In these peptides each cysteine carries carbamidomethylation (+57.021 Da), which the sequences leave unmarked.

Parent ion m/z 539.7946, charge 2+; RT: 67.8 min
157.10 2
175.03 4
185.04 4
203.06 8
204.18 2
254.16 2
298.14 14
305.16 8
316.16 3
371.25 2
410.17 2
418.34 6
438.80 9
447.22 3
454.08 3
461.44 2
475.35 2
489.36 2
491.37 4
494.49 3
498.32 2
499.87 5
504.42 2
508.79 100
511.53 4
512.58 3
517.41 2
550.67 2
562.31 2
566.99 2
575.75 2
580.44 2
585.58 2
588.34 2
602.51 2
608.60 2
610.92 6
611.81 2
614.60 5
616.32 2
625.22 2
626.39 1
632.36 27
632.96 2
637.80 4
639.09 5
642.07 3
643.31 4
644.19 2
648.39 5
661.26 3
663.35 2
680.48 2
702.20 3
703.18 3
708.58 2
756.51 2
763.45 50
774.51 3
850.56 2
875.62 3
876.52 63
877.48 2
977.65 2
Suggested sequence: TTLMDVITGK (prob. 99%)
Modified residues: none
Formula: C46H83N11O16S
Intensity explained: 52%
Order not fixed by the main ion series: G9-K10
Annotated peaks: 204.18 [y2], 305.16 [y3], 418.34 [y4], 517.41 [y5], 632.36 [y6], 763.45 [y7], 876.52 [y8], 438.80 [y8^2], 489.36 [y9^2], 203.06 [b2], 316.16 [b3], 447.22 [b4], 562.31 [b5], 661.26 [b6], 774.51 [b7], 185.04 [b2-18], 298.14 [b3-18], 643.31 [b6-18], 175.03 [a2], 644.19 [b6-18 iso1], 877.48 [y8 iso1]

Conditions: The sample was digested using trypsin. Fragment m/z values are accurate only to about 0.5.